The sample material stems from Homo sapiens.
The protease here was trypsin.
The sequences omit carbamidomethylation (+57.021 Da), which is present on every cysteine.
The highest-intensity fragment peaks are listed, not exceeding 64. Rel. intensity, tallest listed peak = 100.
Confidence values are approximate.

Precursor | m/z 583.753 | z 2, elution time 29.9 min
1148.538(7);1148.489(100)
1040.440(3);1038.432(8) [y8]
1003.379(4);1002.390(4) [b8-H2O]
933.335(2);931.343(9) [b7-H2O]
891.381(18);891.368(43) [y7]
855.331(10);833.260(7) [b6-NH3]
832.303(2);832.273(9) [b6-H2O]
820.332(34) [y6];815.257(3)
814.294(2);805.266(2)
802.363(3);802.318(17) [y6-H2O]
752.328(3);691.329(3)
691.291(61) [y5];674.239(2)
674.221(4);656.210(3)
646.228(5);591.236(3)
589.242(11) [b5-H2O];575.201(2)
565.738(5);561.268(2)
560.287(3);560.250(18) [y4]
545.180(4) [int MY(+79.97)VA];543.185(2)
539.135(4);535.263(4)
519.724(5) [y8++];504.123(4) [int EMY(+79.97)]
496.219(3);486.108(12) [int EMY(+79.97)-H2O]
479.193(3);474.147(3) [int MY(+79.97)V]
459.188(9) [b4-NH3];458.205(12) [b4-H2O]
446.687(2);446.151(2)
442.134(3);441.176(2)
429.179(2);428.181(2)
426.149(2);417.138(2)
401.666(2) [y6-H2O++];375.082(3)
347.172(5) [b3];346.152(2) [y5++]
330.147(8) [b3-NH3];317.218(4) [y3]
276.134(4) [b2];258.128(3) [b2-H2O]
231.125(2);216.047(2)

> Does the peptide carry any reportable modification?
Yes. To report: phosphorylation on Y6.

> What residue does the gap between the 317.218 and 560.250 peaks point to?
Here the gap is 243.032, a match for tyrosine (Y) with phosphorylation with its residue mass of 243.030.

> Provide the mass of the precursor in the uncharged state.
In daltons, 1165.491, from (m/z − 1.00728) × 2.

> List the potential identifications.
QFAEMY(+79.97)VAK, probability 0.99

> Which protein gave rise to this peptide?
Elongation factor 2 (EEF2, P13639), residues 227 to 235.

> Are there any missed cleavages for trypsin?
No missed sites.

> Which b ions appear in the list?
b2 and b3.

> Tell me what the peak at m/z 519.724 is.
The ion y8++ accounts for m/z 519.724: the last 8 residues (FAEMYVAK), charge 2+.